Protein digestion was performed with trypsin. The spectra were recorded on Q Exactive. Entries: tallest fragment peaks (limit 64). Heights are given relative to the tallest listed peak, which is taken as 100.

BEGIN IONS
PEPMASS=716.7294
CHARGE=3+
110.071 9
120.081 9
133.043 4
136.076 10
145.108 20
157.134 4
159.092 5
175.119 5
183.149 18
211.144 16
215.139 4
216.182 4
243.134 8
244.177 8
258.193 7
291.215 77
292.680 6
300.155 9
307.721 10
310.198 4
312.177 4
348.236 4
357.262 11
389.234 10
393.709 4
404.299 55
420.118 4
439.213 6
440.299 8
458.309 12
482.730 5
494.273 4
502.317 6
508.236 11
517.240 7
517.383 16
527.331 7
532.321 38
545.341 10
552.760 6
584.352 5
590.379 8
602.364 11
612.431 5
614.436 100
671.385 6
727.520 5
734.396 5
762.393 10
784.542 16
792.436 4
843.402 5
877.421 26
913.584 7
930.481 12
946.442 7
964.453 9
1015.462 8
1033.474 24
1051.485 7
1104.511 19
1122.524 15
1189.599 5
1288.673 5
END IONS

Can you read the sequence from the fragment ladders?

Precursor: m/z 716.7294; charge: 3+; neutral mass: 2147.166 Da.

Stepping through the y ions from the C-terminus, beginning from water plus a proton (19.018):
y1 291.215: +272.197 = K(+144.10)
y2 404.299: +113.084 = L/I
y3 517.383: +113.084 = L/I
y4 614.436: +97.053 = P
y5 727.520: +113.084 = L/I
y6 784.542: +57.022 = G
y7 913.584: +129.042 = E
Last y -> MH+ (whole peptide): 1234.59 = an unread stretch

Beginning at a proton (1.007), read the b ions from the N-terminus:
b1 244.177: +243.170 = V with the terminal +144.10
b2 357.262: +113.085 = L/I
b3 458.309: +101.047 = T
b4 545.341: +87.032 = S
b5 602.364: +57.023 = G
b6 762.393: +160.029 = C(+57.02)
b7 877.421: +115.028 = D
b8 964.453: +87.032 = S
b9 1051.485: +87.032 = S
b10 1122.524: +71.039 = A

From b 1122.524, y 913.584 and the neutral mass: 113.07 = L/I

The matching peptide is [+144.1021]-VLTSGC[+57.0215]DSSALEGLPLIK[+144.1021]; 2147.175 Da is its calculated mass. The masses do not tell L from I, so that choice is not read from the ladders.

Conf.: very high, 99%
Fragment annotation:
- y4, 614.436
- y1, 291.215
- y2, 404.299
- b7, 877.421
- b9-H2O, 1033.474
- whole tag, 145.108
- b10-H2O, 1104.511
- int LP-CO, 183.149
- y6, 784.542
- y3, 517.383
- int LP, 211.144
- b10, 1122.524
- b3, 458.309
- b5, 602.364
- b2, 357.262
- y4^2+, 307.721
- b4, 545.341
- b6, 762.393
- b8, 964.453
- int LEG, 300.155
- b1, 244.177
- int LE, 243.134
- b3-H2O, 440.299
- b4-H2O, 527.331
- b9, 1051.485
- y7, 913.584
- b8-H2O, 946.442
- b5-H2O, 584.352
- y5, 727.520
- a6, 734.396
- int LT, 215.139
- a1, 216.182
- imm(C(cam)), 133.043
- int SGC[+57.0215]D, 420.118